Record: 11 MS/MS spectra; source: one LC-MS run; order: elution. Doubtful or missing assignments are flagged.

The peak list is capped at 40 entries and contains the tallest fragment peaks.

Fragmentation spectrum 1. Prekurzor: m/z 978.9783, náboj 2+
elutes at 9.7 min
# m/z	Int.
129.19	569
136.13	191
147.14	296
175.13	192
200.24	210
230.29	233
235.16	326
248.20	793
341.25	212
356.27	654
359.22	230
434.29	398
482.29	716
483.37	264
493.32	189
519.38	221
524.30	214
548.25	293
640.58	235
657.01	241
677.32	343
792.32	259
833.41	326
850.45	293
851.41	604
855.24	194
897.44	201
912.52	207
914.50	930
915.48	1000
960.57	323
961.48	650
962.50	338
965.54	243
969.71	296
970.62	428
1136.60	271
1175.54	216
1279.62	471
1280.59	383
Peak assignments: 248.20: y2; 356.27: b3; 129.19: y1-H2O; 1279.62: b11; 434.29: y4; 1280.59: b11 isotope; 677.32: y6; 147.14: y1; 969.71: prec-H2O 2+; 548.25: y5; 1136.60: a10; 792.32: y7; 640.58: b11 2+; 359.22: y3-H2O; 524.30: b5; 200.24: b2; 136.13: imm Y
Interpretation: AQRPAKYSYVDENGETK picked at isotope +1
Assignment confidence: firm
Backbone bonds with an ion: 9 of 16
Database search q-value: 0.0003
Neutral mass: 1955.942 Da (M+1 peak)

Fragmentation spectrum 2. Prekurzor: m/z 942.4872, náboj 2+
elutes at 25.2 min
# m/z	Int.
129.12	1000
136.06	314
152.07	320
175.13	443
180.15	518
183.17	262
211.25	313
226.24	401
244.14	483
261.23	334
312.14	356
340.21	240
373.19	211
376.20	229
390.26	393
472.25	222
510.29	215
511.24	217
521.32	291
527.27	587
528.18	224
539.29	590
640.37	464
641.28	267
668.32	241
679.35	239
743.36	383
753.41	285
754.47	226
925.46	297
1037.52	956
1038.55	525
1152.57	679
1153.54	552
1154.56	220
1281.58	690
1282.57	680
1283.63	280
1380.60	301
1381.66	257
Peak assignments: 1037.52: y9; 1281.58: y11; 1282.57: y11 isotope; 1152.57: y10; 527.27: y4; 1153.54: y10 isotope; 1038.55: y9 isotope; 640.37: y5; 175.13: y1; 390.26: y3; 261.23: b2; 1380.60: y12; 753.41: y6; 1381.66: y12 isotope; 679.35: b12 2+; 376.20: b3; 528.18: y4 isotope; 373.19: y3-NH3
Interpretation: LM(ox)DKVEN(deam)GNIILHTNR
Assignment confidence: good
Backbone bonds with an ion: 11 of 15
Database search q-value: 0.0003
Neutral mass: 1882.960 Da

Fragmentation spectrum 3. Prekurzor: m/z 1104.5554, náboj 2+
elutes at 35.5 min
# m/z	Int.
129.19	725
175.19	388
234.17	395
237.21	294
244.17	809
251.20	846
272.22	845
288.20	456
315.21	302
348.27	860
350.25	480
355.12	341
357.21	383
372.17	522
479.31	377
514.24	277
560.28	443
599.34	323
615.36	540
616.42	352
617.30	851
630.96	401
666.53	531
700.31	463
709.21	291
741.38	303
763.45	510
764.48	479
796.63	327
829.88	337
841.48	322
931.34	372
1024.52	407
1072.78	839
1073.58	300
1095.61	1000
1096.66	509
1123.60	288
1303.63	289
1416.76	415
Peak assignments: 244.17: b2; 129.19: y1-H2O; 372.17: b4; 763.45: y7; 234.17: y2; 355.12: b4-NH3; 841.48: b8; 315.21: b3
Interpretation: DQAGIDKIM(ox)IDLDGTENKSK picked at isotope +1
Assignment confidence: good
Backbone bonds with an ion: 6 of 19
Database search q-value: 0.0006
Neutral mass: 2207.096 Da (M+1 peak)

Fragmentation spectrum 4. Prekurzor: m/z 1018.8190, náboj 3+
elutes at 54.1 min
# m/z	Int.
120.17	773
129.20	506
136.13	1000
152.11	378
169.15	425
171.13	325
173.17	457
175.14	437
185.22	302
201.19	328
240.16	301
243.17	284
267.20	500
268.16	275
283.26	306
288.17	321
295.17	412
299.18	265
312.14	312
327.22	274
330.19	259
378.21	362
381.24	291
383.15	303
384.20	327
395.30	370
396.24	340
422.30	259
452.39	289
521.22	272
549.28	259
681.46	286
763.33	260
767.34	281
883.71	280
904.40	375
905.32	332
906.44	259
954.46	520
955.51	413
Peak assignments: 136.13: imm Y; 120.17: imm F; 267.20: a2; 175.14: y1; 295.17: b2; 904.40: y7; 395.30: y3; 378.21: b3-H2O or y3-NH3; 384.20: y6 2+; 767.34: y6; 883.71: b14 2+; 327.22: y5 2+; 763.33: b19 3+
Interpretation: FFTVLDDDRHNYLEISAIHNEEGYR picked at isotope +1
Assignment confidence: tentative
Next best: FFTVLDDDRHN(deam)YLEISAIHNEEGYR (tentative)
Deamidation and a 13C precursor both add about 1 Da.
Neutral mass: 3053.435 Da (M+1 peak)

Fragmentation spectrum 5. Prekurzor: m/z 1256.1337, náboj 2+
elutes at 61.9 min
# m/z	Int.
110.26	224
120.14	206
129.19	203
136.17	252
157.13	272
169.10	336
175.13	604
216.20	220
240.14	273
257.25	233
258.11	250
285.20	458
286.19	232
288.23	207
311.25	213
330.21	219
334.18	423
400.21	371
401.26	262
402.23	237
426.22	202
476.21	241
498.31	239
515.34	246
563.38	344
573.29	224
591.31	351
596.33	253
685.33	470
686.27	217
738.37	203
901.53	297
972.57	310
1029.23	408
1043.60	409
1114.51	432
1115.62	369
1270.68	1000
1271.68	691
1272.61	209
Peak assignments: 1270.68: y13; 1271.68: y13 isotope; 175.13: y1; 685.33: y6; 1114.51: y11; 1043.60: y10; 1029.23: y20 2+; 1115.62: y11 isotope; 591.31: b6; 972.57: y9; 901.53: y8; 240.14: b3-H2O; 157.13: b2; 401.26: y3; 596.33: y5-H2O; 258.11: b3; 515.34: y4; 498.31: y4-NH3; 110.26: imm H; 573.29: b6-H2O; 686.27: y6 isotope; 288.23: y2; 120.14: imm F; 129.19: a2; 738.37: b7; 426.22: a5
Interpretation: GVTPVHFDSANDGVAAASEAVNLLR picked at isotope +1
Assignment confidence: good
Backbone bonds with an ion: 15 of 24
Neutral mass: 2510.253 Da (M+1 peak)

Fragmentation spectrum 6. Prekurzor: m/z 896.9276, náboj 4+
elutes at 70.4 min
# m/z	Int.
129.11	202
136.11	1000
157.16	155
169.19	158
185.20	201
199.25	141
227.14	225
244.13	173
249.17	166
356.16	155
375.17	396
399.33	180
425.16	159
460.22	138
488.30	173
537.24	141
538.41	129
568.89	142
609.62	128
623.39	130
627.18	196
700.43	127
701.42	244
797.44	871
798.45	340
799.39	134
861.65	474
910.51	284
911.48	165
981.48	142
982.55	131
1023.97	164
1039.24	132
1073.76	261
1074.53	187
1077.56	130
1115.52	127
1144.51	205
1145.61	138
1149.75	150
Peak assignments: 136.11: imm Y; 797.44: y6; 861.65: b15 2+; 798.45: y6 isotope; 910.51: y7; 227.14: b2-NH3; 1144.51: y9; 129.11: y1-H2O; 399.33: y6 2+; 244.13: b2; 911.48: y7 isotope; 981.48: y8; 537.24: y4; 1145.61: y9 isotope; 1039.24: b18 2+; 700.43: y5
Interpretation: DKNVAVFDTAFHQTM(ox)PEESYLYALPYNLYK picked at isotope +1
Assignment confidence: speculative
Next best: DKNVAVFDTAFHQ(deam)TM(ox)PEESYLYALPYNLYK (speculative); DKN(deam)VAVFDTAFHQTM(ox)PEESYLYALPYNLYK (speculative)
Neutral mass: 3583.681 Da (M+1 peak)

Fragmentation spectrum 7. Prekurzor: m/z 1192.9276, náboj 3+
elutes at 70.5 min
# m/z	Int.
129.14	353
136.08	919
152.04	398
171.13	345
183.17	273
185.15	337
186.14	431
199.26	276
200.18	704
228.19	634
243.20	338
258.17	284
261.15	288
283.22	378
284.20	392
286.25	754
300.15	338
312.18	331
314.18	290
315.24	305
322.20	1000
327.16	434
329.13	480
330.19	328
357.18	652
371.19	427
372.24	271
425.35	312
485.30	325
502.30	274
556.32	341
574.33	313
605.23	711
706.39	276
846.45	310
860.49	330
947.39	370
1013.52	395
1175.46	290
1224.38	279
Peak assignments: 136.08: imm Y; 286.25: b3; 357.18: b4; 129.14: y1-H2O; 171.13: b2; 574.33: y5; 846.45: y24 3+; 1175.46: y12; 258.17: a3
Interpretation: AVDAINAGQEAVVVLDQTPFYAESGGQ(deam)VGDKGELK
Assignment confidence: speculative
Next best: AVDAINAGQEAVVVLDQTPFYAESGGQVGDKGELK picked at isotope +1 (speculative); AVDAIN(deam)AGQEAVVVLDQTPFYAESGGQVGDKGELK (speculative)
Neutral mass: 3575.761 Da

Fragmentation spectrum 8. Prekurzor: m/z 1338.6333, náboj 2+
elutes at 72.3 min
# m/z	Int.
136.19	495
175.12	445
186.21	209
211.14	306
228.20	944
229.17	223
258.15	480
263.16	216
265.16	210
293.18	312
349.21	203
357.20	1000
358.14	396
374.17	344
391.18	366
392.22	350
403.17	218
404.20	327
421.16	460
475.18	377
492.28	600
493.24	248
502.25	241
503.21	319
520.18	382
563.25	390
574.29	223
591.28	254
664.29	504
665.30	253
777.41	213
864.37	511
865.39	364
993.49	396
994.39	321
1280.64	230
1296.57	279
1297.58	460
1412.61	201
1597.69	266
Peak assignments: 357.20: b3; 228.20: b2; 492.28: y4; 864.37: y8; 664.29: y6; 136.19: imm Y; 175.12: y1; 993.49: y9; 563.25: y5; 520.18: b4; 475.18: y4-NH3; 391.18: y3; 865.39: y8 isotope; 374.17: y3-NH3; 994.39: y9 isotope; 503.21: b4-NH3; 211.14: b2-NH3; 1296.57: y11; 591.28: a5; 665.30: y6 isotope; 493.24: y4 isotope; 502.25: b4-H2O; 777.41: y7
Interpretation: VQEYVANYINADW(kyn)IESLTATSER
Assignment confidence: good
Backbone bonds with an ion: 12 of 22
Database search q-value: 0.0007
Neutral mass: 2675.252 Da

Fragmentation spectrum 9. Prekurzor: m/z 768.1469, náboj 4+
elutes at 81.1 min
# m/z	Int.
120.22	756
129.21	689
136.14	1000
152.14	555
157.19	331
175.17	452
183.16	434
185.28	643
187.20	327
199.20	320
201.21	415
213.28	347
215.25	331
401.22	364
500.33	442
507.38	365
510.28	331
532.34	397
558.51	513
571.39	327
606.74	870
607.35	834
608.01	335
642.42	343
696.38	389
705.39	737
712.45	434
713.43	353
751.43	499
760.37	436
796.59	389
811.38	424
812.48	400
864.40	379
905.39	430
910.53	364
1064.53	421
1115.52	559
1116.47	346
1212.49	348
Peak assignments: 120.22: imm F; 1115.52: y10; 558.51: y10 2+; 175.17: y1; 712.45: b9; 905.39: y8; 811.38: b10; 1064.53: b13; 532.34: y5; 910.53: b11; 1212.49: y11; 1116.47: y10 isotope; 157.19: y1-H2O
Interpretation: SGVGGGILAVVPGVM(ox)GIAAFSPPLDEEGNSVR picked at isotope +1
Assignment confidence: good
Backbone bonds with an ion: 9 of 31
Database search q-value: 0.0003
Neutral mass: 3068.558 Da (M+1 peak)

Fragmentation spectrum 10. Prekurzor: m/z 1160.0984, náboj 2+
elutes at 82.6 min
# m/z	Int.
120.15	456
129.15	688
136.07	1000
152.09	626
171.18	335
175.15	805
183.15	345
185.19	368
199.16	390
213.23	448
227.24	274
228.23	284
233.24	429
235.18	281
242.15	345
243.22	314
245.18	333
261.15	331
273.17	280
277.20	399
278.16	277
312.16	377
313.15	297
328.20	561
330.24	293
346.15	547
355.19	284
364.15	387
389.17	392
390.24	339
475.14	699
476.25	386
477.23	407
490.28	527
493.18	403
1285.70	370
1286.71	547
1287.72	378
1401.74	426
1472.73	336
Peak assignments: 175.15: y1; 475.14: b4-H2O; 346.15: b3-H2O; 490.28: y4; 493.18: b4; 199.16: b2-H2O; 364.15: b3; 1285.70: y13; 273.17: y2-NH3
Interpretation: ESM(ox)EIIQAN(deam)GATLAGVLISLDR picked at isotope +1
Assignment confidence: tentative
Neutral mass: 2318.182 Da (M+1 peak)

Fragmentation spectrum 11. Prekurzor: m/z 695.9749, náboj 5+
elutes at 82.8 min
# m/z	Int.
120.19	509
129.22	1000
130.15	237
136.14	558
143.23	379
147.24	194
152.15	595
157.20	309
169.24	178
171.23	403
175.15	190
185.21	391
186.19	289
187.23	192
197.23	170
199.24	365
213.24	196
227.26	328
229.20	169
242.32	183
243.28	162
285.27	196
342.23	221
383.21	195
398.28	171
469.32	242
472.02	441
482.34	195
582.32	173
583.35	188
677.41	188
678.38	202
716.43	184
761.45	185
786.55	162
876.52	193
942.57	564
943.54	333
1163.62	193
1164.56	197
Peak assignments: 129.22: y1-H2O; 942.57: y8; 120.19: imm F; 472.02: y8 2+; 171.23: b2; 143.23: a2; 943.54: y8 isotope; 469.32: b5; 147.24: y1; 716.43: y6; 242.32: y2-H2O; 786.55: y14 2+
Interpretation: VAIANVLKEEGFIEDFKVEGDTKPELELTLK picked at isotope +1
Assignment confidence: speculative
Next best: VAIAN(deam)VLKEEGFIEDFKVEGDTKPELELTLK (speculative)
Deamidation and a 13C precursor both add about 1 Da.
Neutral mass: 3474.838 Da (M+1 peak)

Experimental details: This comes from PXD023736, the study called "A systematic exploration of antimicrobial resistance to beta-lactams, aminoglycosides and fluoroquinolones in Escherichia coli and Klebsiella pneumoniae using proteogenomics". The sample material stems from Escherichia coli. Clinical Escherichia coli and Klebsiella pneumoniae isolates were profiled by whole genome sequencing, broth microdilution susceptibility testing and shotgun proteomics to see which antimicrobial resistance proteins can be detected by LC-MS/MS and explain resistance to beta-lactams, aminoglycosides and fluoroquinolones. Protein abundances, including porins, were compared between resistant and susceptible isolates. Experimental condition: material: cell pellet; medium: Mueller-Hinton II broth; time: overnight culture. Digest: trypsin. Spectra were acquired by HCD fragmentation; the instrument was Orbitrap Fusion Lumos. Fragments were measured at unit resolution, so match them within 0.5 m/z.